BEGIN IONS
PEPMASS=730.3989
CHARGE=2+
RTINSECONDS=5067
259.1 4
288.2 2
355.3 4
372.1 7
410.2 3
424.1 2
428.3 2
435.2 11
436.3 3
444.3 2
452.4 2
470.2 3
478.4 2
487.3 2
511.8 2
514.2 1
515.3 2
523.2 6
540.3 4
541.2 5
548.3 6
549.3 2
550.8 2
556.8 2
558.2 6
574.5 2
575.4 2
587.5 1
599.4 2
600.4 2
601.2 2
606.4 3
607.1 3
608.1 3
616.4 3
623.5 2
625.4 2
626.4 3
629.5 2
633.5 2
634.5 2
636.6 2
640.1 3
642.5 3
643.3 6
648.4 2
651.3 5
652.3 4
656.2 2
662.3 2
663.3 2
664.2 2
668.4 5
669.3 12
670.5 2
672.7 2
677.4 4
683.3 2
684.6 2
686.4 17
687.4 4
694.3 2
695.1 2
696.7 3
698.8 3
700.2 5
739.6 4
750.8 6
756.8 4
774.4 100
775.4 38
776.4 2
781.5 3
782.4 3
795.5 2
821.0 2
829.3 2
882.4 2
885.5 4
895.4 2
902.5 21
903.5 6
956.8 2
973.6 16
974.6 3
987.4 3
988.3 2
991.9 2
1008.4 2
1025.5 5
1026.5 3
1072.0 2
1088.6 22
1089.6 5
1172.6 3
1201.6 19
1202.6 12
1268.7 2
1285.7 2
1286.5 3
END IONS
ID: SK(carb)LDAQPELFIR
Probability: 85%
Formula: C65H106N18O20
Stretches of unproven order: S1-K2
Labelled peaks: b2 259.1 | y2 288.2 | b3-17 355.3 | y3 435.2 | y3 isotope 436.3 | b4-17 470.2 | b5-18 540.3 | b5-17 541.2 | y4 548.3 | y4 isotope 549.3 | b5 558.2 | b6-18 668.4 | b6-17 669.3 | b6-17 isotope 670.5 | y5 677.4 | b6 686.4 | b6 isotope 687.4 | y6 774.4 | y6 isotope 775.4 | y7-17 885.5 | y7 902.5 | y7 isotope 903.5 | y8 973.6 | y8 isotope 974.6 | b9 1025.5 | b9 isotope 1026.5 | y9 1088.6 | y9 isotope 1089.6 | b10 1172.6 | y10 1201.6 | y10 isotope 1202.6 | b11 1285.7

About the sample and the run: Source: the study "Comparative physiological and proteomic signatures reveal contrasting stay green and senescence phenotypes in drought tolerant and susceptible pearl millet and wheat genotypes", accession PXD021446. Species in the dataset: Triticum aestivum and [Pennisetum] glaucum subsp. monodii. Sample details: extract: total protein, SDS-PAGE pre-fractionated, in-gel tryptic digest. Enzyme: trypsin. Fragment spectra were generated by CID and measured on LTQ Orbitrap Elite. Fragments were measured at unit resolution, so match them within 0.5 m/z.